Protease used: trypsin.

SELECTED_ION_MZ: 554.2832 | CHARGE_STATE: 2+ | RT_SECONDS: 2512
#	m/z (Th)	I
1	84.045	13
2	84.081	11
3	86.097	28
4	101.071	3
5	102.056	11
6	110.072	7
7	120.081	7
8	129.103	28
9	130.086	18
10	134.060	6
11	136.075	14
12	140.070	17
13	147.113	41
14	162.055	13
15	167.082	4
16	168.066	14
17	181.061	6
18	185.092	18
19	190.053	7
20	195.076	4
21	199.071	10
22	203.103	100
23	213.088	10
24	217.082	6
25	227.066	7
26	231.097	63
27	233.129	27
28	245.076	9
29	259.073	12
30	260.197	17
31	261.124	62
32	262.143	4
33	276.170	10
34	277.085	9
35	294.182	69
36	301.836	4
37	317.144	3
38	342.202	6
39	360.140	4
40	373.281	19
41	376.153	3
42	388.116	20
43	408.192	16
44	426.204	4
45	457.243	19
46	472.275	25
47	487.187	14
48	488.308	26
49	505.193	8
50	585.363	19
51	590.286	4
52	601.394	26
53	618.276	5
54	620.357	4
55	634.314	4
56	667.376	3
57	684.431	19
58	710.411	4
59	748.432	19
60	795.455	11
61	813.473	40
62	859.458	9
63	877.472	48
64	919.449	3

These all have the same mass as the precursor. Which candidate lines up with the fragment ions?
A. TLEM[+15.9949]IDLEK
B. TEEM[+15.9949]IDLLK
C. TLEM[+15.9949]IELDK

Select B (TEEM[+15.9949]IDLLK). Matches among the b and y ions: 1 for A, 9 for B and 2 for C.

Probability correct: 0.99
Identified fragments:
ion	m/z
Imm-E-H2O	84.045
Imm-K-NH3	84.081
Imm-L/I	86.097
Imm-E	102.056
y1-H2O	129.103
y1-NH3	130.086
y1	147.113
a2	203.103
b2-H2O	213.088
b2	231.097
y2	260.197
internal IDL	342.202
b3	360.140
y3	373.281
internal M[+15.9949]ID	376.153
y4	488.308
internal EM[+15.9949]ID	505.193
y5	601.394
y6-CH4SO	684.431
y6	748.432
y7-CH4SO	813.473
y7-H2O	859.458
y7	877.472